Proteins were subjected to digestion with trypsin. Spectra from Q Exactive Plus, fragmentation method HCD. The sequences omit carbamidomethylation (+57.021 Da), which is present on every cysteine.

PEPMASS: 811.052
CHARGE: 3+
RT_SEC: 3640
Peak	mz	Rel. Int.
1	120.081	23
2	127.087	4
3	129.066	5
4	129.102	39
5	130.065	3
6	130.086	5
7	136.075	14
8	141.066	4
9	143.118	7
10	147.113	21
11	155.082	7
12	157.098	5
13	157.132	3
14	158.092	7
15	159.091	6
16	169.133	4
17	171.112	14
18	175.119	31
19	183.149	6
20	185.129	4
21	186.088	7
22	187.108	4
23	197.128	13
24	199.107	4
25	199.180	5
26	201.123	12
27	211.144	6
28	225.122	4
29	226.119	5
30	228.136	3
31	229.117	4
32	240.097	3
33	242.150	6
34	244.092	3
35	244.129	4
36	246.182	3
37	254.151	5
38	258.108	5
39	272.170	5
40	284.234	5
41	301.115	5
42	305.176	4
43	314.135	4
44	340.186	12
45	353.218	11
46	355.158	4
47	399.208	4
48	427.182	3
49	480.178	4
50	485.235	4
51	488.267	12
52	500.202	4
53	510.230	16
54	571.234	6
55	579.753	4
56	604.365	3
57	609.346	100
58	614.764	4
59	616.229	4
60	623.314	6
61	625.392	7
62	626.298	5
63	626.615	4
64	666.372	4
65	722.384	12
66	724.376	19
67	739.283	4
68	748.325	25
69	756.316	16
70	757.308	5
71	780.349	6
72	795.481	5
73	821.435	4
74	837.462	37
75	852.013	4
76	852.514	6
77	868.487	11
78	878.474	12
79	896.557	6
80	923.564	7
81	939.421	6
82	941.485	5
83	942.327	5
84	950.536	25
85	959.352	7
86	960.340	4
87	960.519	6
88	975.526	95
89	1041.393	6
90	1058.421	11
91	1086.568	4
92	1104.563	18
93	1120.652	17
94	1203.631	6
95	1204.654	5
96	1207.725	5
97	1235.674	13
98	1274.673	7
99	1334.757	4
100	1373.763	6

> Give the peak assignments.
y1 +R (175.119) | y4 +GYD (510.230) | y5 +I (623.314) | y6 +V (722.384) | y8 +GV (878.474) | y9 +P (975.526) | y9^2+ (488.267) | y10 +E (1104.563) | y11 +V (1203.631) | y12 +A (1274.673) | b2 +EQ (258.108) | b8 (959.352) | b9 +V (1058.421) | y1-17 (158.092) | y10-18 (1086.568) | b2-18 (240.097) | b8-17 (942.327) | b9-17 (1041.393) | int. PGV (254.151) | int. PGVV (353.218) | imm. Y (136.075) | imm. W (159.091)

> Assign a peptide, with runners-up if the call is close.
EQWDDGNNVVAVEPGVVIGYDR 0.99

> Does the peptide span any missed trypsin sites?
No, none.

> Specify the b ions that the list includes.
b2, b8 and b9.